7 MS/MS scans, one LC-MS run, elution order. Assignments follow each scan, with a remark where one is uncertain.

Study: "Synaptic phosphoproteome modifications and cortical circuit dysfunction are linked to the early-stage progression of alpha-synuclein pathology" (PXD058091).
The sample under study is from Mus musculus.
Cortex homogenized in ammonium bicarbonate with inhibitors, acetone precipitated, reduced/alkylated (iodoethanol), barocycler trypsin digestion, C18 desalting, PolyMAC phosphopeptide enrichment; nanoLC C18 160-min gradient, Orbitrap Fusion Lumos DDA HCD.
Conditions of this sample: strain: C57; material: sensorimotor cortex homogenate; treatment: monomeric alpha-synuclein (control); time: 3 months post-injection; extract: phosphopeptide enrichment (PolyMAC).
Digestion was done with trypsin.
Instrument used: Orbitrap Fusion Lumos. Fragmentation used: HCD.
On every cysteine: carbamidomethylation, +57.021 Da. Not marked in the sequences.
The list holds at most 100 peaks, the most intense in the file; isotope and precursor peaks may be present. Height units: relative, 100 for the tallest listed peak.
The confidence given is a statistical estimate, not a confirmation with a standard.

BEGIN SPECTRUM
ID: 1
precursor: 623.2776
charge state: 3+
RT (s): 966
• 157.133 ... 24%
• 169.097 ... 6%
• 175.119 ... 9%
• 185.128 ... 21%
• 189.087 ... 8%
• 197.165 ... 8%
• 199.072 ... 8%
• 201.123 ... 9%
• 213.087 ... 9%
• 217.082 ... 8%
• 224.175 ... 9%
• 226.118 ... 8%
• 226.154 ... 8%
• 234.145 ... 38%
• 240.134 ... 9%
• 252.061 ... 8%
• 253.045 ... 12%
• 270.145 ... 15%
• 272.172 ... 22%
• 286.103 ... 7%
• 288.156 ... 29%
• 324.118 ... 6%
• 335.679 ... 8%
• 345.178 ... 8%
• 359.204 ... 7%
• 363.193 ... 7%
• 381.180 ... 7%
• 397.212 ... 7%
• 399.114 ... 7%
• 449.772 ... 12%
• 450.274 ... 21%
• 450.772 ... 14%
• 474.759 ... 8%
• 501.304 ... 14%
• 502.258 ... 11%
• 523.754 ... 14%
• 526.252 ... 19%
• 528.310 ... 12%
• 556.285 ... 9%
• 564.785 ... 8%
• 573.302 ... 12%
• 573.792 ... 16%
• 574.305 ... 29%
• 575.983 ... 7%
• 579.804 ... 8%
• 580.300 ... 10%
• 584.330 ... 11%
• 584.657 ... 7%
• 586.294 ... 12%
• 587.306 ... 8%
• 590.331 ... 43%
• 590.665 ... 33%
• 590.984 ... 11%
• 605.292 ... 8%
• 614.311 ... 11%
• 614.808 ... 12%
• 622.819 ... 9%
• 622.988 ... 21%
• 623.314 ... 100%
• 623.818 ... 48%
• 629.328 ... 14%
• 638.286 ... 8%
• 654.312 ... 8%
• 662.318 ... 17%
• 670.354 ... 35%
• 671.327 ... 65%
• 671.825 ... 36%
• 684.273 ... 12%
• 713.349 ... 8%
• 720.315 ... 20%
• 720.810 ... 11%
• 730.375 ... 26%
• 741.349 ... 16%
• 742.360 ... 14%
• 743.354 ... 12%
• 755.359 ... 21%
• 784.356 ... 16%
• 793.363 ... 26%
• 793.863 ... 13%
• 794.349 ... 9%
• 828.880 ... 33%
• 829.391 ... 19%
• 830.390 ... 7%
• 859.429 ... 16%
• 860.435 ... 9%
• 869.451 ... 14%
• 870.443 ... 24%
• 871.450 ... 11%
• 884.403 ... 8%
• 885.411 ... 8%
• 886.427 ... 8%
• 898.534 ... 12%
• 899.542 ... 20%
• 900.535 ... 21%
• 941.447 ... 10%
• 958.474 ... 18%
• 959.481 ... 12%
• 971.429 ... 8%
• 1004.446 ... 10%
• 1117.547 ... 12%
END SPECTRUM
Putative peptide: IAEDPSRDGPS[+79.9663]PTSGSSK
P(correct): 0.30
Not ruled out: IAEDPSRDGPSPTS[+79.9663]GSSK, probability 0.20; IAEDPSRDGPSPTSGS[+79.9663]SK, probability 0.20; IAEDPSRDGPSPT[+79.9663]SGSSK, probability 0.15; anything else, probability 0.15
Source protein: Ryanodine receptor 2 (Ryr2, E9Q401); Species: Mus musculus
Peak identities (top candidate): 671.327 y14-H3PO4^2+, 234.145 y2, 671.825 y14-H3PO4^2+ M+1, 828.880 y17-H3PO4^2+, 793.363 y16-H3PO4^2+, 157.133 a2, 185.128 b2, 720.315 y14^2+, 526.252 b5, 829.391 y9-H3PO4, 793.863 y16-H3PO4^2+ M+1, 941.447 b9, 884.403 b8, 886.427 y10-H3PO4, 885.411 b8 M+1, 830.390 y9-H3PO4 M+1

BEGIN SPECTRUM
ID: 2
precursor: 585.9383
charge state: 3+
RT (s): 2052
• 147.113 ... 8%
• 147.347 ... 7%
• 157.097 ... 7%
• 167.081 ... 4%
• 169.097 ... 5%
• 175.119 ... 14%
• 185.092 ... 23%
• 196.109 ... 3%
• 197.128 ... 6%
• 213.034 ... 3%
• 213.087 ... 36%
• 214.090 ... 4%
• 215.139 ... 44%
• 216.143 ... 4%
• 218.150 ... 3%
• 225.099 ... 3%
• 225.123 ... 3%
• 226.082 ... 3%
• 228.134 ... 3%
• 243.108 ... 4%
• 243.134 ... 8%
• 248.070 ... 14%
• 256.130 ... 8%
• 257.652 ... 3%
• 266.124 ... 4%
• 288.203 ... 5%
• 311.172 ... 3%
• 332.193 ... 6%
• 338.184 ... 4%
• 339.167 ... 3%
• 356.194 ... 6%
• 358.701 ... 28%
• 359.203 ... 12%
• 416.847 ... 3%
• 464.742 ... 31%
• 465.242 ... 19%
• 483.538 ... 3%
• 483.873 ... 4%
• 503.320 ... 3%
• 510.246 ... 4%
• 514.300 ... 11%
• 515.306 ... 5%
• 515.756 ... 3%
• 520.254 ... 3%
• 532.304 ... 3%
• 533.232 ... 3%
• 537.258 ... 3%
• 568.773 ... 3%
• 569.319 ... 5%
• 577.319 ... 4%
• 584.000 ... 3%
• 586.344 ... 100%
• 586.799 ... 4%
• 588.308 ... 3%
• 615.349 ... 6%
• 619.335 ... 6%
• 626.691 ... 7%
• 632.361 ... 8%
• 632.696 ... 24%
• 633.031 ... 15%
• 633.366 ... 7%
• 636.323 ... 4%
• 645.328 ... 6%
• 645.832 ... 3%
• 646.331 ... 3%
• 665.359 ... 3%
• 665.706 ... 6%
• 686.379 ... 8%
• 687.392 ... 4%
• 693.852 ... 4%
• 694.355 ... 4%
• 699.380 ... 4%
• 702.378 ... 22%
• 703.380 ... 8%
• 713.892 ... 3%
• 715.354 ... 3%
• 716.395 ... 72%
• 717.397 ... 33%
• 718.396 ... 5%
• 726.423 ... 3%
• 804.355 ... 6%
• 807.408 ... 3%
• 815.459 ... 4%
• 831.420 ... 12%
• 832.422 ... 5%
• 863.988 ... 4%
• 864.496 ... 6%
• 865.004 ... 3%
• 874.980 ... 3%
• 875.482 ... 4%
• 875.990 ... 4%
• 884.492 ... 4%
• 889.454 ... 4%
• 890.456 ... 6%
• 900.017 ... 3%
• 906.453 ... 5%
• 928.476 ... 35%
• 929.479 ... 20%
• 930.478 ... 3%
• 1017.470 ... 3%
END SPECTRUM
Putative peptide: SPSPPPDGS[+79.9663]PAATPEIR
P(correct): 0.90
Precursor error: +3.1 ppm; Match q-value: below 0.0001; Source protein: Myc box-dependent-interacting protein 1 (Bin1, O08539); Species: Mus musculus; Order taken from the database: S1-P2, S3-A11, P14-E15
Peak identities: 185.092 b2, 175.119 y1, 514.300 y4, 686.379 y6, 157.097 a2, 645.328 y13-H3PO4^2+, 615.349 y5, 804.355 b9-H3PO4, 515.306 y4 M+1, 288.203 y2, 167.081 b2-H2O, 694.355 y14-H3PO4^2+ M+1, 693.852 y14-H3PO4^2+, 646.331 y13-H3PO4^2+ M+2, 257.652 y4^2+, 645.832 y13-H3PO4^2+ M+1

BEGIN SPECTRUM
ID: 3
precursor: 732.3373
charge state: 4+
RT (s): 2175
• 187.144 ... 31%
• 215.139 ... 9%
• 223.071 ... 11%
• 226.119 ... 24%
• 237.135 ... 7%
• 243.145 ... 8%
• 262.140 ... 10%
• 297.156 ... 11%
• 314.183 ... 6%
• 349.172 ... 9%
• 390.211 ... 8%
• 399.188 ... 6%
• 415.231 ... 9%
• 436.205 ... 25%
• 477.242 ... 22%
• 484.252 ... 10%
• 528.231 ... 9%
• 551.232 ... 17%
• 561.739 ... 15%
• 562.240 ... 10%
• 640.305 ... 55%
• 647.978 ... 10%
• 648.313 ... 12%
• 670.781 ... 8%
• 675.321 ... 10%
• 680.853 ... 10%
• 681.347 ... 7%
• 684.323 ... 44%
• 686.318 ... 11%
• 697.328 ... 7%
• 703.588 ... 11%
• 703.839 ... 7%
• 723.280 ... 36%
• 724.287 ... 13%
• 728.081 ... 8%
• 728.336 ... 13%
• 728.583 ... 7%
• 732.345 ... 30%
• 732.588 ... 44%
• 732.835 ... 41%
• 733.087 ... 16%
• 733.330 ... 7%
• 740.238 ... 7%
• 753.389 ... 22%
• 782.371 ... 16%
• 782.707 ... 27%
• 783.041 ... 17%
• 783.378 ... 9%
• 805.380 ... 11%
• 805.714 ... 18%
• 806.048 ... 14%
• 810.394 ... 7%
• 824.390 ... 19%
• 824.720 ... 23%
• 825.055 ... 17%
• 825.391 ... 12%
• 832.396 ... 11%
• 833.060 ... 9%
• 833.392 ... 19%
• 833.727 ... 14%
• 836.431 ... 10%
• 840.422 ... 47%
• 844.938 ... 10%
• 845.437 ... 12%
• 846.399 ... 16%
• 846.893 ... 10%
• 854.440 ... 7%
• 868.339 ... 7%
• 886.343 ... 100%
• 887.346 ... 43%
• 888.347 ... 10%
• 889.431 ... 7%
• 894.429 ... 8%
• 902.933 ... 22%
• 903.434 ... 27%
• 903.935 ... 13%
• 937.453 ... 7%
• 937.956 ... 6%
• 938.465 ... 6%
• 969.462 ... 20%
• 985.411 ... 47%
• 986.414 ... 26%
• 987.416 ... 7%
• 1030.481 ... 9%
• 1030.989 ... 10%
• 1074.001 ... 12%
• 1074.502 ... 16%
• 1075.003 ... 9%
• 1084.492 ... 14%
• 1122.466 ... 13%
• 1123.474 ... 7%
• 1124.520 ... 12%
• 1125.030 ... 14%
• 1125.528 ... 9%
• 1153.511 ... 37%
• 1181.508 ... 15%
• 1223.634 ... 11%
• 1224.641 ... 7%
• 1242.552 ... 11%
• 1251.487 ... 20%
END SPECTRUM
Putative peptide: ANKTS[+79.9663]PTSGEGTRPGGIIHVYGDDSSDK
P(correct): 0.90
Precursor error: +2.0 ppm; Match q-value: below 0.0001; Order taken from the database: A1-K3, G9-E10, G11-I17, G22-D23, D27-K28
Peak identities: 886.343 y8, 985.411 y9, 887.346 y8 M+1, 723.280 y7, 903.434 b18^2+ M+1, 782.707 y23^3+ M+1, 986.414 y9 M+1, 436.205 y4, 902.933 b18^2+, 783.041 y23^3+ M+2, 551.232 y5, 1074.502 y21^2+ M+1, 782.371 y23^3+, 846.399 b17^2+, 561.739 y10^2+, 1125.030 y22^2+ M+1, 728.336 precursor-NH3^4+ M+1, 1122.466 y10, 903.935 b18^2+ M+2, 724.287 y7 M+1, 648.313 b19^3+ M+1, 1074.001 y21^2+, 1124.520 y22^2+, 297.156 b3-NH3, 888.347 y8 M+2, 562.240 y10^2+ M+1, 1030.989 y20^2+ M+1, 262.140 y2, 647.978 b19^3+, 484.252 b5-H3PO4, 846.893 b17^2+ M+1, 415.231 b4, 1075.003 y21^2+ M+2, 349.172 y3, 1030.481 y20^2+, 783.378 y23^3+ M+3, 1125.528 y22^2+ M+2, 728.081 precursor-NH3^4+, 894.429 b18-NH3^2+, 1123.474 y10 M+1, 937.453 y18^2+, 987.416 y9 M+2, 728.583 precursor-NH3^4+ M+2, 868.339 y8-H2O, 938.465 y18^2+ M+2, 314.183 b3, 937.956 y18^2+ M+1

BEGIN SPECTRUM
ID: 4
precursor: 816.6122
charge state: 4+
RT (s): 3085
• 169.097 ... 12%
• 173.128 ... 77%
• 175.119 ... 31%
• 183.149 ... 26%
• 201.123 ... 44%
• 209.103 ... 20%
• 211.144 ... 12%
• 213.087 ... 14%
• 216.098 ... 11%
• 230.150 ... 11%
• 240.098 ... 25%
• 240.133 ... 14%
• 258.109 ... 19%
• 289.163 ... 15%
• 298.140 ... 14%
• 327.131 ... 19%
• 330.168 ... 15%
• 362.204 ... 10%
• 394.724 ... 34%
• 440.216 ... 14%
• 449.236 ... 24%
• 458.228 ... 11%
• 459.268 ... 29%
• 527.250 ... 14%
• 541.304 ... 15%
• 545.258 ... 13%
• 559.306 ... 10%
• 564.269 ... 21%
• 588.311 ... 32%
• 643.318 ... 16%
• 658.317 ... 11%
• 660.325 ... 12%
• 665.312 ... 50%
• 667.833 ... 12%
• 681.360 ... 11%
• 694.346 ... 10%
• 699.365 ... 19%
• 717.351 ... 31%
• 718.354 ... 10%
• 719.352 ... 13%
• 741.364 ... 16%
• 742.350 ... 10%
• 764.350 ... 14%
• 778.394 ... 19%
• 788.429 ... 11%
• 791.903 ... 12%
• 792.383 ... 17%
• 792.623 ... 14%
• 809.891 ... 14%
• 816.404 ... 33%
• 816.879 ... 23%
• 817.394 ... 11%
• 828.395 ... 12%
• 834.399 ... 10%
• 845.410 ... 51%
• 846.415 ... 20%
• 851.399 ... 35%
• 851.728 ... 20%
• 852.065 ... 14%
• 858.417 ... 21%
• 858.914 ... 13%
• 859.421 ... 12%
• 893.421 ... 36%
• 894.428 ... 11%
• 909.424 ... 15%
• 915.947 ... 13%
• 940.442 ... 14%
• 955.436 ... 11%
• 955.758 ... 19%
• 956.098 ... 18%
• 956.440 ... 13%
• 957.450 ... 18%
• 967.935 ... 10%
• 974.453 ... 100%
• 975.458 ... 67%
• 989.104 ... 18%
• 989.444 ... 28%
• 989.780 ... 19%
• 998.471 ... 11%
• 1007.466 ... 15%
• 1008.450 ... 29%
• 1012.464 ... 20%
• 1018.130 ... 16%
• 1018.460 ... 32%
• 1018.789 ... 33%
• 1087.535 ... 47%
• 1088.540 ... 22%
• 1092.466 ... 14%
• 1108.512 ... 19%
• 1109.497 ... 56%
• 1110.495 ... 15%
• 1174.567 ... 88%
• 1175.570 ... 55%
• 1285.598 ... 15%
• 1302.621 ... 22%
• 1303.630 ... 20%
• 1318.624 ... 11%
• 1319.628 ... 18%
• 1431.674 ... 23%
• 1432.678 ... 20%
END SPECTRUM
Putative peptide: ISTAS[+79.9663]GDGRHYCYPHFTCAVDTENIRR
P(correct): 0.35
Not ruled out: ISTASGDGRHY[+79.9663]CYPHFTCAVDTENIRR, probability 0.25; IST[+79.9663]ASGDGRHYCYPHFTCAVDTENIRR, probability 0.20; ISTASGDGRHYCY[+79.9663]PHFTCAVDTENIRR, probability 0.05
Source protein: Guanine nucleotide-binding protein G(s) subunit alpha isoforms XLas (Gnas, Q6R0H7); Species: Mus musculus
Peak identities (top candidate): 173.128 a2, 201.123 b2, 851.399 y20^3+, 394.724 y6^2+, 175.119 y1, 858.417 y14^2+, 564.269 b11-H3PO4^2+, 851.728 y20^3+ M+1, 741.364 y12^2+, 852.065 y20^3+ M+2, 809.891 y13^2+, 858.914 y14^2+ M+1, 667.833 y11^2+, 859.421 y14^2+ M+2, 788.429 y6
Further peaks fit a co-eluting peptide: SIEQSIEQEEGLNR, 2+, precursor 816.40. Ions: 289.163 y2, 330.168 b3, 458.228 b4, 459.268 y4, 545.258 b5, 588.311 y5, 717.351 y6, 845.410 y7, 974.453 y8, 1087.535 y9, 1174.567 y10, 1302.621 y11, 1431.674 y12

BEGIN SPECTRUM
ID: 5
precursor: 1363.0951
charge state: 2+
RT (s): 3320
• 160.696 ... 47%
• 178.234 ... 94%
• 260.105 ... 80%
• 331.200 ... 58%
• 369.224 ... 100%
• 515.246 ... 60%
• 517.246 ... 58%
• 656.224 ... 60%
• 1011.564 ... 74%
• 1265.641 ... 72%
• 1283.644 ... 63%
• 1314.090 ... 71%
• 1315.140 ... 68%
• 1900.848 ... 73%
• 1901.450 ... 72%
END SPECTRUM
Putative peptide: MQKEFGEDLVEQNSSYVQDS[+79.9663]PSK
P(correct): 0.55
Not ruled out: anything else, probability 0.45
Peak identities: 260.105 b2, 1314.090 precursor-H3PO4^2+, 515.246 y5-H3PO4, 331.200 y3, 517.246 b4

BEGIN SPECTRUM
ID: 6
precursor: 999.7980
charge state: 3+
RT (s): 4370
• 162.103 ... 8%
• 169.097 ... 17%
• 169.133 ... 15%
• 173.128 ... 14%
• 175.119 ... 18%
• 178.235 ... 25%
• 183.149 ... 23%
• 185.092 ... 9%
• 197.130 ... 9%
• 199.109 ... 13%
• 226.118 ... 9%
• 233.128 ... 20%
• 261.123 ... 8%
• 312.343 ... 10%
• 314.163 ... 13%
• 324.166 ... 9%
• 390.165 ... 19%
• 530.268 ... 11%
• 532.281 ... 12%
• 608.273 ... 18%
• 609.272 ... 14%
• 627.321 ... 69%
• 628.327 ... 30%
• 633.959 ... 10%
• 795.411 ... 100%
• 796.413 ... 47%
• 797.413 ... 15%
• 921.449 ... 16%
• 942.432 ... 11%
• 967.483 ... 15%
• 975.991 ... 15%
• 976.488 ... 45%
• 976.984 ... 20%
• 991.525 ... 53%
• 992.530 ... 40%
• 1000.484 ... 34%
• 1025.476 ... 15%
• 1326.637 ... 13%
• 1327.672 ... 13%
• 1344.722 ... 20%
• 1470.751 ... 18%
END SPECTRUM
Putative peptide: EGYPLPYEPPATDGS[+79.9663]PGPTPVPAPGPGSGR
P(correct): 0.35
Not ruled out: EGYPLPYEPPATDGSPGPT[+79.9663]PVPAPGPGSGR, probability 0.20; anything else, probability 0.45
Peak identities (top candidate): 795.411 y9, 627.321 y7, 991.525 y11, 796.413 y9 M+1, 992.530 y11 M+1, 628.327 y7 M+1, 233.128 int(YP-CO), 390.165 int(PYE), 175.119 y1, 169.097 int(PA), 975.991 y22-H3PO4^2+, 169.133 int(PV-CO), 797.413 y9 M+2, 314.163 y7^2+, 199.109 int(PT), 530.268 y6, 226.118 int(APG), 197.130 int(PV), 261.123 int(YP)

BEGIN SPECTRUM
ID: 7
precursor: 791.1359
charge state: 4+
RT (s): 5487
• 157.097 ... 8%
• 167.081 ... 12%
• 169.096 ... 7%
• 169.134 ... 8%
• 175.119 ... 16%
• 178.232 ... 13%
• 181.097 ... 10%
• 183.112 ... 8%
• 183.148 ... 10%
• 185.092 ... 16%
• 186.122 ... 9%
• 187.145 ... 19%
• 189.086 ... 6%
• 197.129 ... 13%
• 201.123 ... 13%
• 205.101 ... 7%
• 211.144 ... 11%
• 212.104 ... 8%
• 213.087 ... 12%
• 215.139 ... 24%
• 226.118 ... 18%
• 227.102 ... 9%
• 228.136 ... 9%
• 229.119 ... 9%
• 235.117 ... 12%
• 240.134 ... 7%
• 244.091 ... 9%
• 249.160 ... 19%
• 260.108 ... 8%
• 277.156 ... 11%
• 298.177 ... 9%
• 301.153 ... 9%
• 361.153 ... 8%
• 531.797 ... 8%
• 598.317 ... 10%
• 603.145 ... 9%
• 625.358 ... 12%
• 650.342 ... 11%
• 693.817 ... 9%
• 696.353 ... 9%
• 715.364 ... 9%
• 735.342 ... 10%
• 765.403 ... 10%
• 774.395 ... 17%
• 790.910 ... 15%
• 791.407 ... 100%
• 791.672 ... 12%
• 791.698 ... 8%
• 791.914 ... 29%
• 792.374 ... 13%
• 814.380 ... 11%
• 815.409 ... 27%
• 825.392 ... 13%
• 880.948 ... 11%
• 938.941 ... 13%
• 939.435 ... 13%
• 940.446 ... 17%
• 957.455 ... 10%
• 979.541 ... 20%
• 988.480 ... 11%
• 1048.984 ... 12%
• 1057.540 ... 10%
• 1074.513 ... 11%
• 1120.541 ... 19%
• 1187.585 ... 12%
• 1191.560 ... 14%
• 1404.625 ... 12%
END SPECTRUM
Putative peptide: ITELDKDLEEVTMQLQDT[+79.9663]PEKTTYIK
P(correct): 0.85
Not ruled out: anything else, probability 0.15
Precursor error: +0.2 ppm; Source protein: Gamma-aminobutyric acid type B receptor subunit 2 (Gabbr2, Q80T41); Species: Mus musculus; Order taken from the database: I1-T2, E3-D7, L8-E9, T12-T18, P19-K21, T22-K26
Peak identities: 815.409 b7, 215.139 b2, 979.541 y8, 187.145 a2, 197.129 b2-H2O, 938.941 y15^2+, 939.435 y15^2+ M+1, 625.358 y5, 814.380 y13-NH3^2+, 988.480 y16^2+, 1057.540 b9, 693.817 y11-NH3^2+, 361.153 int(TMQ), 531.797 y9-H3PO4^2+